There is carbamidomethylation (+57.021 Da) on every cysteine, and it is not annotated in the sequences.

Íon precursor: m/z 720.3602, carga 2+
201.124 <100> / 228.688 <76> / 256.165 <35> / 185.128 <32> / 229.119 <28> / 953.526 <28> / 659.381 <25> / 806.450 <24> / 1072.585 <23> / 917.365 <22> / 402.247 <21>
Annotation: 402.247: y4, 659.381: y7, 806.450: y8, 953.526: y9, 229.119: b2, 201.124: a2
Best candidate: DLEEFFSAVGAVR 90%
PTMs: none
Theoretical neutral mass: 1438.7092 Da
Mass error: -2.4 ppm
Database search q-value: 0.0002
Protein: RRM domain-containing protein (rbm-39, Q9N368)
Residues: 185-197
Taxon: Caenorhabditis elegans

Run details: Source organism: Caenorhabditis elegans. Recorded for this sample: material: whole animals, neuronal proteins labelled by TurboID; genotype: pkc-1(nj3) loss of function; pan-neuronal TurboID; time: young adult; extract: streptavidin-enriched proteins, total peptides. Proteins were digested with trypsin. MS instrument: Q Exactive HF | fragmentation: HCD.